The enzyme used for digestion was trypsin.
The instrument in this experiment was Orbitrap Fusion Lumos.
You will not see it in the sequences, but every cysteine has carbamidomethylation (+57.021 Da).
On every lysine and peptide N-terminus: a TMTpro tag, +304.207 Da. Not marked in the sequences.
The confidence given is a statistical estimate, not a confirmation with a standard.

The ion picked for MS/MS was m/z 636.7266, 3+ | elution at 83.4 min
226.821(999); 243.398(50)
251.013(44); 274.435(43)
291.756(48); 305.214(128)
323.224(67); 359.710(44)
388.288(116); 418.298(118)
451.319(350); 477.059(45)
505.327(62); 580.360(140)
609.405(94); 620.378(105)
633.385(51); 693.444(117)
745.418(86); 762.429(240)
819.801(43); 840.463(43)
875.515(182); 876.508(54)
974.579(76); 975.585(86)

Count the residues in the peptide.
The peptide has 11 residues.

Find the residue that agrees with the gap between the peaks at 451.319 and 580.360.
With a residue mass of 129.043, glutamate (E) matches the gap of 129.041.

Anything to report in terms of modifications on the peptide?
No.

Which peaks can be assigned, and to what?
451.319,y1
580.360,y2
693.444,y3
418.298,b1
505.327,b2
633.385,b3
762.429,b4
875.515,b5
974.579,b6
305.214,intact tag
975.585,b6 M+1

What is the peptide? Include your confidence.
LSQEIVIQLEK, 99%

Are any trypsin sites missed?
None were missed.